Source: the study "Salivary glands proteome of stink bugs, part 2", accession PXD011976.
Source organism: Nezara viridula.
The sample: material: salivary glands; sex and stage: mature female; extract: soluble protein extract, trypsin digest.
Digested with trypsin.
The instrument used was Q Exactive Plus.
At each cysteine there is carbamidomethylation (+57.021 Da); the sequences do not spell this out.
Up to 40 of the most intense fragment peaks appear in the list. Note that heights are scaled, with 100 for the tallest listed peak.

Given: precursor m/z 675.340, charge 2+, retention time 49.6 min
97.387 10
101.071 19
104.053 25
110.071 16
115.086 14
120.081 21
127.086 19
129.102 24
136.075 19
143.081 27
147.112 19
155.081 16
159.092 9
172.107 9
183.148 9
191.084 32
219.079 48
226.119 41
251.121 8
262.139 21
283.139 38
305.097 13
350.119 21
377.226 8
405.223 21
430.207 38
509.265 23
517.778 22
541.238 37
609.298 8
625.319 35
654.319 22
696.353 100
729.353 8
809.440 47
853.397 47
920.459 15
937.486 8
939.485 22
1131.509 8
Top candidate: [Gln->pyro-Glu]-QFGPQIASYLDK (prob. 0.99)
Modified residues: cyclisation to pyroglutamate on the N-terminus
Elemental formula: C63H92N14O19
Intensity explained: 64%
Bonds covered: 7 of 11
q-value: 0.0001
Protein: ATP synthase subunit b (NEZAVI_LOCUS11352, A0A9P0HHE3)
Location: 113-124
Species: Nezara viridula
Precursor neutral mass: 1348.665 Da
Residues the ladder does not order: Q1-G3, S8-L10
Interpreted peaks:
147.112: y1
262.139: y2
625.319: y5
696.353: y6
809.440: y7
405.223: y7(2+)
937.486: y8
517.778: y9(2+)
541.238: b5
654.319: b6
129.102: y1-18
920.459: y8-17
509.265: y9-17(2+)
127.086: int GP-28
155.081: int GP
226.119: int PQ
283.139: int GPQ
430.207: int FGPQ
101.071: imm Q
120.081: imm F
136.075: imm Y